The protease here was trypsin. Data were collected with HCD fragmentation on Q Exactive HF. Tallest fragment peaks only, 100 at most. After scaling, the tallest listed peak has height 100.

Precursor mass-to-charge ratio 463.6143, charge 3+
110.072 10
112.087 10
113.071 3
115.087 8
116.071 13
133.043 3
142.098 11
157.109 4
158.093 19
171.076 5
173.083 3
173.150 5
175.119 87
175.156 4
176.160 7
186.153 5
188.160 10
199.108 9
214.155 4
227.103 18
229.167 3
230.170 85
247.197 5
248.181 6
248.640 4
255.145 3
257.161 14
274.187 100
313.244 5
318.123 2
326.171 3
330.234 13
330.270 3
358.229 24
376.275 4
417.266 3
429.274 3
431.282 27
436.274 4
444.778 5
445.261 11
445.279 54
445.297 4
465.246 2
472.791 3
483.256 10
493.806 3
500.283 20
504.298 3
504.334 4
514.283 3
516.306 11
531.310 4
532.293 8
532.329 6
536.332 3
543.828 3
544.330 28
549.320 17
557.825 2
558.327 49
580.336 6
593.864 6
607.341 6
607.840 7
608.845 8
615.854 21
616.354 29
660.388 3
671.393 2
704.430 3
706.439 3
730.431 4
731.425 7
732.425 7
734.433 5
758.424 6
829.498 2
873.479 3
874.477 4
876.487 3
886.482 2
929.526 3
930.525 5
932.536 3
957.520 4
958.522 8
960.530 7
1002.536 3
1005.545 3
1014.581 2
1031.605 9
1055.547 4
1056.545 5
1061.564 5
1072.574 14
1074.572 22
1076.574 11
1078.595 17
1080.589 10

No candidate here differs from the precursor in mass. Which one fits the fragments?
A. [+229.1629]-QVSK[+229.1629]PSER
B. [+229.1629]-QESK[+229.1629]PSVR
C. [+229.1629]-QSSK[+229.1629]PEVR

[+229.1629]-QSSK[+229.1629]PEVR, labeled C. Tally of matched b and y ions: 6 for A, 6 for B and 13 for C.

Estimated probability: 99%
Annotated peaks:
  112.087 R-NH3 immonium
  157.109 y1-H2O
  158.093 y1-NH3
  175.119 y1
  199.108 internal PE-CO
  227.103 internal PE
  230.170 intact tag
  257.161 y2-NH3
  274.187 y2
  326.171 internal PEV
  330.234 a1
  358.229 b1
  417.266 a2
  429.274 y5^2+
  436.274 b4-H2O^2+
  445.261 b2
  445.279 b4^2+
  445.297 internal SK[+229.1629]
  472.791 y6^2+
  483.256 y4-NH3
  493.806 b5^2+
  500.283 y4
  504.298 a3
  514.283 b3-H2O
  516.306 y7^2+
  532.293 b3
  532.329 internal SSK[+229.1629]
  549.320 b6-H2O^2+
  558.327 b6^2+
  671.393 internal SK[+229.1629]PE
  1014.581 y7-NH3
  1031.605 y7